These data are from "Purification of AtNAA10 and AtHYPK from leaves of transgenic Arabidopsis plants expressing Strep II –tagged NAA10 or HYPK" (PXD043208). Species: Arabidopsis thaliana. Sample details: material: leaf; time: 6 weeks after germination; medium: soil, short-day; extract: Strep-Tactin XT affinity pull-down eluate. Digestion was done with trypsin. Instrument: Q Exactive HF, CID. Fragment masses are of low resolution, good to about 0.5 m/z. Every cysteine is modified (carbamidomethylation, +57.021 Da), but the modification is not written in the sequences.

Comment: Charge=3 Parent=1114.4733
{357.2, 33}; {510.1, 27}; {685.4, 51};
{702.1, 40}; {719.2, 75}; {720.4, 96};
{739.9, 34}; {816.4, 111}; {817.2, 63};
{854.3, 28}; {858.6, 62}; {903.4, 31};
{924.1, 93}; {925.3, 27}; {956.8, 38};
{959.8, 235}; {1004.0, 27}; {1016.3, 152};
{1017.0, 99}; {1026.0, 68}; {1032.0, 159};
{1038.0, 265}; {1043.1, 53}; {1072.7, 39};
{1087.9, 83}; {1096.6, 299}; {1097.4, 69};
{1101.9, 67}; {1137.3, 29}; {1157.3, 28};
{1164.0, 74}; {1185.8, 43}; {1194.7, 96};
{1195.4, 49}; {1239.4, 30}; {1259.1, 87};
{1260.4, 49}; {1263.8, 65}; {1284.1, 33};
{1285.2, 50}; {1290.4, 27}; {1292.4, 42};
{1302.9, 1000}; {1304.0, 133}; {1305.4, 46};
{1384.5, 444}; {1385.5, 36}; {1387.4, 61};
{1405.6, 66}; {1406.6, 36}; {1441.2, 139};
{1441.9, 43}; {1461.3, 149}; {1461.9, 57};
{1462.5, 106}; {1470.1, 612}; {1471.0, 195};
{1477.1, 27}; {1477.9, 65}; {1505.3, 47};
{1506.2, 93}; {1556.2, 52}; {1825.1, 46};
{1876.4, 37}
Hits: {"ETTAGNYSEDEIIAMLHECN[+0.9840]MDPDETAQR": "55%", "ETTAGNYSEDEIIAMLHECNMDPDETAQR selected as M+1": "15%", "ETTAGNYSEDEIIAMLHECNMDPDETAQ[+0.9840]R": "10%"}
Fragment ions (best match): [(816.4, "y7"), (959.8, "y16^2"), (1016.3, "y17^2"), (1302.9, "y22^2"), (1384.5, "y23^2"), (1441.9, "y24^2"), (1470.1, "y25^2"), (1556.2, "y27^2"), (1038.0, "y27^3"), (1263.8, "b22^2"), (357.2, "y3-NH3"), (1461.3, "y25-H2O^2"), (1032.0, "y27-H2O^3"), (720.4, "b7-NH3"), (1405.6, "b13-H2O"), (817.2, "y7 isotope")]